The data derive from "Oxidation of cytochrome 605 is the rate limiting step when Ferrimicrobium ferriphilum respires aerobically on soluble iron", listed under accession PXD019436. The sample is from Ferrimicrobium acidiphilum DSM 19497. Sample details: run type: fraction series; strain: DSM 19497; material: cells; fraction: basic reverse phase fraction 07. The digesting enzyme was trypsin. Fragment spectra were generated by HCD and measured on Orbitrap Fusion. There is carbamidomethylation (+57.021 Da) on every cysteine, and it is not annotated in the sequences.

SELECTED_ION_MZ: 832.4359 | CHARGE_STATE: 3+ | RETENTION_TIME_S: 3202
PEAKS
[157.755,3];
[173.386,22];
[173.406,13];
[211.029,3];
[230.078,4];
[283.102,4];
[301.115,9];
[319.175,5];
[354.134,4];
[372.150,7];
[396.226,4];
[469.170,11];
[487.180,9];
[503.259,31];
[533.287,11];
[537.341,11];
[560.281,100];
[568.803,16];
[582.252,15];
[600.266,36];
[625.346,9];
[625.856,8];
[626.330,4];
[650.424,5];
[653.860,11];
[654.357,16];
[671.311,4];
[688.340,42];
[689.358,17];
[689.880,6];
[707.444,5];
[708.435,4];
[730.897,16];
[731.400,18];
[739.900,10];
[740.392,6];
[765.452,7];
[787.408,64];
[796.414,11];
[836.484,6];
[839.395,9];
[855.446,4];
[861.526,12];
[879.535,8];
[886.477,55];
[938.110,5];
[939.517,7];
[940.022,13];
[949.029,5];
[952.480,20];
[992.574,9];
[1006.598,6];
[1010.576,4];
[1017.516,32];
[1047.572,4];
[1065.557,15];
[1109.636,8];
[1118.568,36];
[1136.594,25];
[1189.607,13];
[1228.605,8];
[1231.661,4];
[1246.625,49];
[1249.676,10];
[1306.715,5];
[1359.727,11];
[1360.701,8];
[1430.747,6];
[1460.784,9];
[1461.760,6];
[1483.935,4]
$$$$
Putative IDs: {"GDGAADLPAALLALGATMVVQGPSGSR": "99%"}
Modified residues: none
Chemical formula: C106H179N31O36S
Theoretical neutral mass: 2494.2850 Da
Precursor error: +0.4 ppm
Bond coverage: 19 of 26
Measured neutral mass: 2494.286 Da
Termini: one end was not made by the enzyme
Residues the ladder does not order: G1-G3, P8-A10, P23-S24, G25-R27
Assigned peaks: 319.175 [y3], 503.259 [y5], 560.281 [y6], 688.340 [y7], 787.408 [y8], 886.477 [y9], 1017.516 [y10], 1118.568 [y11], 1189.607 [y12], 1246.625 [y13], 1359.727 [y14], 1430.747 [y15], 230.078 [b3], 301.115 [b4], 372.150 [b5], 487.180 [b6], 600.266 [b7], 839.395 [b10], 952.480 [b11], 1065.557 [b12], 1136.594 [b13], 1249.676 [b14], 1306.715 [b15], 671.311 [y7-NH3], 1228.605 [y13-H2O], 939.517 [y20-H2O++], 940.022 [y20-NH3++], 283.102 [b4-H2O], 469.170 [b6-H2O], 582.252 [b7-H2O], 1231.661 [b14-H2O], 1460.784 [b17-H2O], 537.341 [internal PAALLA]